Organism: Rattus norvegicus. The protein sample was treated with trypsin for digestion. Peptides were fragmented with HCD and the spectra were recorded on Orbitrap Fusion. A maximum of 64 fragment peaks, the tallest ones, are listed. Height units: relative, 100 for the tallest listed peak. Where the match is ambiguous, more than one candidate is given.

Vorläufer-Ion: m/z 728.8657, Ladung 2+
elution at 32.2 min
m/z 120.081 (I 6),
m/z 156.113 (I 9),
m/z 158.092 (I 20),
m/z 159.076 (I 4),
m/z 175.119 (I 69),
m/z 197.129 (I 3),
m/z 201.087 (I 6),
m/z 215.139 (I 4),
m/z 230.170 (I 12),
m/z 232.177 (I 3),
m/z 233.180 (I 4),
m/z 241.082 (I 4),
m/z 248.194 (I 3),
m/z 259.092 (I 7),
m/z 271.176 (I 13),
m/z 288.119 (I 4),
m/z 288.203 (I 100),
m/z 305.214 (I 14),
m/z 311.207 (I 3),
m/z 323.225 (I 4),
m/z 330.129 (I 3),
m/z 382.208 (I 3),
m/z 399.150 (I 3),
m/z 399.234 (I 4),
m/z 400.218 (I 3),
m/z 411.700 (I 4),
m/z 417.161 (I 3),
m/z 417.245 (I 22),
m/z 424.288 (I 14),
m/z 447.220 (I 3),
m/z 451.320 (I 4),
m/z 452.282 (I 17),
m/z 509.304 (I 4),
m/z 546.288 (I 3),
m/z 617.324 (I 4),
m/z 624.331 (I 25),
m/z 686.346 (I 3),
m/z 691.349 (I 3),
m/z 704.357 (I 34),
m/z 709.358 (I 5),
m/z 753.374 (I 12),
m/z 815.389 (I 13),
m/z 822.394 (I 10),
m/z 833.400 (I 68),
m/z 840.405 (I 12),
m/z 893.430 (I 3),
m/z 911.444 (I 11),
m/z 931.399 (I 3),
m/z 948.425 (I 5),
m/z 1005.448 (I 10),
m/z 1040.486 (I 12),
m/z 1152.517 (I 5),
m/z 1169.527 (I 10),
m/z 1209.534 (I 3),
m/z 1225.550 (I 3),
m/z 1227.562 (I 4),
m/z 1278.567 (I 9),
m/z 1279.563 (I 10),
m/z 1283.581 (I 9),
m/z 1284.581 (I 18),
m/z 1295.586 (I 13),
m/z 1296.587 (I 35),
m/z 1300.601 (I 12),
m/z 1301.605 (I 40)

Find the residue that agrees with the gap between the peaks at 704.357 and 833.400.
The peaks are 129.043 apart, matching glutamate (E) with residue mass 129.043.

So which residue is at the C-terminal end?
Arginine, written R.

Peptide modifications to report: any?
Yes. What should be reported: a TMTpro tag on the N-terminus.

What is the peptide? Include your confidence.
(+304.21)-FGDESAEEIR
How sure: 99%
Lower-ranked matches: none

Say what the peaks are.
175.119,y1
288.203,y2
417.245,y3
546.288,y4
617.324,y5
704.357,y6
833.400,y7
948.425,y8
1005.448,y9
452.282,b1
509.304,b2
624.331,b3
753.374,b4
840.405,b5
911.444,b6
1040.486,b7
1169.527,b8
158.092,y1-NH3
271.176,y2-NH3
399.234,y3-H2O
400.218,y3-NH3
686.346,y6-H2O
815.389,y7-H2O
931.399,y8-NH3
822.394,b5-H2O
893.430,b6-H2O
424.288,a1
159.076,int SA
201.087,int AE
241.082,int EE-H2O
259.092,int EE
288.119,int ESA
330.129,int AEE
417.161,int ESAE
120.081,imm F
305.214,cleaved tag

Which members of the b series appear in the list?
b1, b2, b3, b4, b5, b6, b7 and b8.

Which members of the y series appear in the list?
y1, y2, y3, y4, y5, y6, y7, y8 and y9.

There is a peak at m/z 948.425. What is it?
The ion at m/z 948.425 is y8, corresponding to the last 8 residues (DESAEEIR), charge 1+.

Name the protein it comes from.
Protein odr-4 homolog (Odr4, A0A8I6AVP7), residues 356 to 365.